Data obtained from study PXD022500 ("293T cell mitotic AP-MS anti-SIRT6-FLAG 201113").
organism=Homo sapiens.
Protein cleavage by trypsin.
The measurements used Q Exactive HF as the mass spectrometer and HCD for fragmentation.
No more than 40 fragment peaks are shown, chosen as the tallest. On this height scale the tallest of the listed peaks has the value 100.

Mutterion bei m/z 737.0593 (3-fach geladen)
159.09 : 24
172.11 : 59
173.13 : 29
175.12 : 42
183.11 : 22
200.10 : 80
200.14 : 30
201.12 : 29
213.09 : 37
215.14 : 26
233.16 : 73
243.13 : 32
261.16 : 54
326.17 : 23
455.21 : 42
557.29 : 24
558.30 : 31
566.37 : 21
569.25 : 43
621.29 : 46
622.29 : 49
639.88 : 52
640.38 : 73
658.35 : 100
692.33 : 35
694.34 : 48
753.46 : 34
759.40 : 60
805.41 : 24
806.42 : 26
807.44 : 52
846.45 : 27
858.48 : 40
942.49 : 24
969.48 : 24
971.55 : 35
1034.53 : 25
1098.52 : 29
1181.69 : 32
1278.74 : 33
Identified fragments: 658.35 (y(6)); 759.40 (y(7)); 858.48 (y(8)); 971.55 (y(9)); 1181.69 (y(11)); 1278.74 (y(12)); 639.88 (y(12)(2+)); 200.10 (b(2)); 200.14 (y(2)-H2O); 201.12 (y(2)-NH3); 172.11 (a(2)); 326.17 (internal PDL); 455.21 (internal PDLE); 640.38 (y(12)(2+) isotope)
Possible peptides:
  [Carbamidomethyl]-AAYPDLENPPLLVTPSQQAK [35%]
Measured neutral mass: 2208.156 Da